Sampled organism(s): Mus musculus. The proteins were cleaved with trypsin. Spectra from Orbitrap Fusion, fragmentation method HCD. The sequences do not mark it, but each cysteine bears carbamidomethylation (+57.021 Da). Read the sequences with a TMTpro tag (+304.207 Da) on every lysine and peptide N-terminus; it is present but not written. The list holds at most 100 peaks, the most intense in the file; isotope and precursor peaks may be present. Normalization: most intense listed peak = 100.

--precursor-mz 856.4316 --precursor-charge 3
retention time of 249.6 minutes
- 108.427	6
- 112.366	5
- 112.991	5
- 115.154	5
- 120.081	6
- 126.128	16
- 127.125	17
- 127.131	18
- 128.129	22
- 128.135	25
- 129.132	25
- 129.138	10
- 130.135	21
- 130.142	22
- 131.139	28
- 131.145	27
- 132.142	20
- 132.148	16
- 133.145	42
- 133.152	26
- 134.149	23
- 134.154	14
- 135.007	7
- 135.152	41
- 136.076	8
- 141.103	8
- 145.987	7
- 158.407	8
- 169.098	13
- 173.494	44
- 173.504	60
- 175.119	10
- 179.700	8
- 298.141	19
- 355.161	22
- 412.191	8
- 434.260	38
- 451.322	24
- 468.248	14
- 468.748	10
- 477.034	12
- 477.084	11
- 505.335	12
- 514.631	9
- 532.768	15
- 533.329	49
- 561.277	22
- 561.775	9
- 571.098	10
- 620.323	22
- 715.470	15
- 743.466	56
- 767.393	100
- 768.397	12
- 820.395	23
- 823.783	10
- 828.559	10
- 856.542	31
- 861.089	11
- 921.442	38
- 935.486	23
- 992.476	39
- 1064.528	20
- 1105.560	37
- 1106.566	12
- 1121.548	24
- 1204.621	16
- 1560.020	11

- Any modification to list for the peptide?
  Negative.

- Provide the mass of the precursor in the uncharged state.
  2566.273 Da, calculated as (m/z − 1.00728) × 3.

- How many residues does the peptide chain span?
  21 residues.

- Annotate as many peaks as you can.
  * 120.081 = Imm-F
* 126.128 = reporter
* 127.125 = reporter
* 127.131 = reporter
* 128.129 = reporter
* 128.135 = reporter
* 129.132 = reporter
* 129.138 = reporter
* 130.135 = reporter
* 130.142 = reporter
* 131.139 = reporter
* 131.145 = reporter
* 132.142 = reporter
* 132.148 = reporter
* 133.145 = reporter
* 133.152 = reporter
* 134.149 = reporter
* 134.154 = reporter
* 135.152 = reporter
* 175.119 = y1
* 298.141 = int(PAE)
* 355.161 = int(PAEG)
* 468.248 = int(PAEGL)
* 620.323 = b3
* 767.393 = b4
* 768.397 = b4 iso1
* 820.395 = y7
* 921.442 = y8
* 935.486 = b6
* 992.476 = y9
* 1064.528 = b7
* 1105.560 = y10
* 1106.566 = y10 iso1
* 1121.548 = b8
* 1204.621 = y11

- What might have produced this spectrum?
  1. DAEFPAEGLEVLATSSQQSQR (0.90)

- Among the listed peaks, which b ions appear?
  b3, b4, b6, b7 and b8.

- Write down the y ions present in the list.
  y1, y7, y8, y9, y10 and y11.

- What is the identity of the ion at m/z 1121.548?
  At m/z 1121.548: b8, corresponding to the first 8 residues (DAEFPAEG), charge 1+.